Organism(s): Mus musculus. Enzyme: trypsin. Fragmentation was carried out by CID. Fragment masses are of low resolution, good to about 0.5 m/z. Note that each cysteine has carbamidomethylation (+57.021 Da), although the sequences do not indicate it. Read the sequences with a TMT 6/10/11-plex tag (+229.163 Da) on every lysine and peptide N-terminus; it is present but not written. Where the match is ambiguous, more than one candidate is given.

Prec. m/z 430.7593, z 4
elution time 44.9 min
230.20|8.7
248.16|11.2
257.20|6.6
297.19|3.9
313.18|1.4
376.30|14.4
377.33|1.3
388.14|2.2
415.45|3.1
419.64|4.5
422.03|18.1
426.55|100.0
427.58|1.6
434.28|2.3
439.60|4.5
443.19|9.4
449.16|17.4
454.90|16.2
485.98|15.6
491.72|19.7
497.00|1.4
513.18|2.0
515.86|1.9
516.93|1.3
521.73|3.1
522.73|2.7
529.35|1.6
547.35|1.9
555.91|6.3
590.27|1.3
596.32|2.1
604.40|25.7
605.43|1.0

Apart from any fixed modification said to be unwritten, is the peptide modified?
No, none to report.

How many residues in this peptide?
13 residues long.

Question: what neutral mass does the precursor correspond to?
Evaluating 4 × (m/z − 1.00728) gives 1719.008 Da.

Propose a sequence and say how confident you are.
{"ANNPTPGLVPGPK": "95%"}

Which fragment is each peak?
y(1) 376.30
y(1) M+1 377.33
precursor-18^4+ 426.55
y(7)^2+ 449.16

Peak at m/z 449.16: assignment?
That's y(7)^2+ at m/z 449.16, in other words the last 7 residues (GLVPGPK), charge 2+.